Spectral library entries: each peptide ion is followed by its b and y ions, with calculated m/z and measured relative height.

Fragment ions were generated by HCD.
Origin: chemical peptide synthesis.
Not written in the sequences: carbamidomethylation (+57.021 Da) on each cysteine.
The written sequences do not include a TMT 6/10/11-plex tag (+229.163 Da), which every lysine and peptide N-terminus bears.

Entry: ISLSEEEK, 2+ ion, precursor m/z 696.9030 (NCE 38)
343.254 -- 100 b1
376.276 -- 71 y1
430.286 -- 63 b2
505.318 -- 34 y2
543.370 -- 25 b3
630.402 -- 17 b4
634.361 -- 24 y3
759.445 -- 17 b5
763.404 -- 13 y4
850.436 -- 29 y5
888.488 -- 17 b6
963.520 -- 11 y6
1017.530 -- 12 b7
1050.552 -- 39 y7

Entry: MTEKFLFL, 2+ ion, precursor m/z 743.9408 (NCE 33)
279.170 -- 4 y2
361.211 -- 14 b1
462.258 -- 5 b2
474.783 -- 15 b4 2+
548.317 -- 41 b5 2+
591.301 -- 4 b3
604.859 -- 100 b6 2+
678.393 -- 73 b7 2+
896.581 -- 5 y5
948.559 -- 1 b4
1025.623 -- 3 y6
1095.627 -- 1 b5
1126.671 -- 9 y7
1208.711 -- 2 b6

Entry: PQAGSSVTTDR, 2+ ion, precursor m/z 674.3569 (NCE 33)
175.119 -- 100 y1
290.146 -- 4 y2
391.194 -- 3 y3
455.282 -- 17 b2
492.241 -- 3 y4
526.319 -- 13 b3
583.340 -- 5 b4
591.310 -- 1 y5
670.372 -- 6 b5
678.342 -- 3 y6
757.404 -- 12 b6
765.374 -- 3 y7
822.395 -- 14 y8
856.473 -- 16 b7
893.432 -- 9 y9
957.520 -- 9 b8
1021.491 -- 4 y10
1058.568 -- 3 b9
1173.595 -- 38 b10

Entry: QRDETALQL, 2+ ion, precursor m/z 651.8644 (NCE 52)
132.102 -- 51 y1
260.160 -- 5 y2
358.229 -- 75 b1
379.703 -- 100 b4 2+
430.227 -- 49 b5 2+
465.746 -- 15 b6 2+
514.330 -- 21 b2
629.357 -- 27 b3
758.399 -- 26 b4
859.447 -- 32 b5
930.484 -- 11 b6

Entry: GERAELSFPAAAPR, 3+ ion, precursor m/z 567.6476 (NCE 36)
175.119 -- 41 y1
272.172 -- 12 y2
286.671 -- 24 b3 2+
291.672 -- 40 y6 2+
322.190 -- 4 b4 2+
343.209 -- 8 y3
365.206 -- 3 y7 2+
386.711 -- 37 b5 2+
414.246 -- 18 y4
416.234 -- 9 b2
443.253 -- 7 b6 2+
485.283 -- 33 y5
486.769 -- 30 b7 2+
560.303 -- 47 b8 2+
582.336 -- 100 y6
608.830 -- 23 b9 2+
643.354 -- 6 y12 2+
644.348 -- 66 b10 2+
679.867 -- 74 b11 2+
715.385 -- 38 b12 2+
729.404 -- 19 y7
763.912 -- 11 b13 2+
772.415 -- 64 b5
816.436 -- 25 y8
929.520 -- 18 y9
972.531 -- 10 b7
1058.563 -- 7 y10
1119.600 -- 12 b8
1129.600 -- 11 y11